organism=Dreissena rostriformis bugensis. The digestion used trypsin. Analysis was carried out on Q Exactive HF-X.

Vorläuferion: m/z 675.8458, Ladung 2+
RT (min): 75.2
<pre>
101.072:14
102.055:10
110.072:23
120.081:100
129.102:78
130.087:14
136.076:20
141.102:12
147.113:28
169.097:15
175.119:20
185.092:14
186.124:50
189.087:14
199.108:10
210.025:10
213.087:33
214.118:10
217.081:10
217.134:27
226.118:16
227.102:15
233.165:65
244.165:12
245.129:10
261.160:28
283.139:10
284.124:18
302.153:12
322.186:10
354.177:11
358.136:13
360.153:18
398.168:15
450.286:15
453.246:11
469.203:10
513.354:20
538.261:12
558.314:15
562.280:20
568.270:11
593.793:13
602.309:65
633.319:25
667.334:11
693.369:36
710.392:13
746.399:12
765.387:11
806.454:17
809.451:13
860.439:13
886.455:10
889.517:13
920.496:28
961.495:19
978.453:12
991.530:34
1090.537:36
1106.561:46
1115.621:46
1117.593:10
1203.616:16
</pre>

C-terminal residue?
K, lysine.

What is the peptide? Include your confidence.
{"FPDANLNEFRK": "99%"}

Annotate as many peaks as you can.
{"immonium E": 102.055, "immonium F": 120.081, "y(1)-H2O": 129.102, "y(1)-NH3": 130.087, "y(1)": 147.113, "a(2)": 217.134, "b(2)": 245.129, "int. PDA": 284.124, "b(3)": 360.153, "int. PDAN": 398.168, "y(3)": 450.286, "y(10)^2": 602.309, "prec-NH3^2": 667.334, "y(5)": 693.369, "y(6)": 806.454, "y(7)": 920.496, "y(8)": 991.530, "y(9)": 1106.561, "y(10)": 1203.616}

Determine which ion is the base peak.
Assignment for m/z 120.081: immonium F, i.e. the immonium ion of phenylalanine.

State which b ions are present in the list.
b2 and b3.